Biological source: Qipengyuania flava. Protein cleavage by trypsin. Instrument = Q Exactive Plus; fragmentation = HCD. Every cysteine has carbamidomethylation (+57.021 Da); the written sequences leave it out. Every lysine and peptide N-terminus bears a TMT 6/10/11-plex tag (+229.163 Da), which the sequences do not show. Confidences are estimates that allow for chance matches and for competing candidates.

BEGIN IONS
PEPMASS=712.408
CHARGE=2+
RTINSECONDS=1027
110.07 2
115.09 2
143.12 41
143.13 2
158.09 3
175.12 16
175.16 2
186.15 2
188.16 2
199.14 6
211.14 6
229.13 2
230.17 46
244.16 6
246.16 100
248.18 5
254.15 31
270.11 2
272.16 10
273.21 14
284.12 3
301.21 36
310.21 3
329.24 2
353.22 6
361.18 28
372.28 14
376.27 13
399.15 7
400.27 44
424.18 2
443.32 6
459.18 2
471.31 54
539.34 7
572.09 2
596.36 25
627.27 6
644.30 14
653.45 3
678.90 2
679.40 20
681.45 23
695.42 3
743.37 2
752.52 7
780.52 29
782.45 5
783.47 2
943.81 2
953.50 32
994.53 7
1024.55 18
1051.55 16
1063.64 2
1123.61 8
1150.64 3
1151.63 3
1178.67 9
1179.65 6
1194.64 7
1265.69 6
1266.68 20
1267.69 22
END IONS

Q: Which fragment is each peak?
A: 175.12 -> y1, 246.16 -> y2, 361.18 -> y3, 644.30 -> y6, 743.37 -> y7, 953.50 -> y9, 1024.55 -> y10, 1123.61 -> y11, 301.21 -> b1, 400.27 -> b2, 471.31 -> b3, 681.45 -> b5, 780.52 -> b6, 1063.64 -> b9, 1178.67 -> b10, 158.09 -> y1-17, 229.13 -> y2-17, 459.18 -> y4-17, 627.27 -> y6-17, 273.21 -> a1, 372.28 -> a2, 443.32 -> a3, 653.45 -> a5, 752.52 -> a6, 211.14 -> int(PL), 284.12 -> int(PAD), 310.21 -> int(PLV), 399.15 -> int(PADD), 230.17 -> tag ion

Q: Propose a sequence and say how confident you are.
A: AVAPLVPADDAR [near certain]

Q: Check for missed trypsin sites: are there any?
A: Zero.

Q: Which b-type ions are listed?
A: b1, b2, b3, b5, b6, b9 and b10.

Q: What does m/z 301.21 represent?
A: The annotation at m/z 301.21 is b1, which stands for the first residue (A), charge 1+.

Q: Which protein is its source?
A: Cytidylate kinase (cmk, A0A3T1CJH7), residues 170 to 181.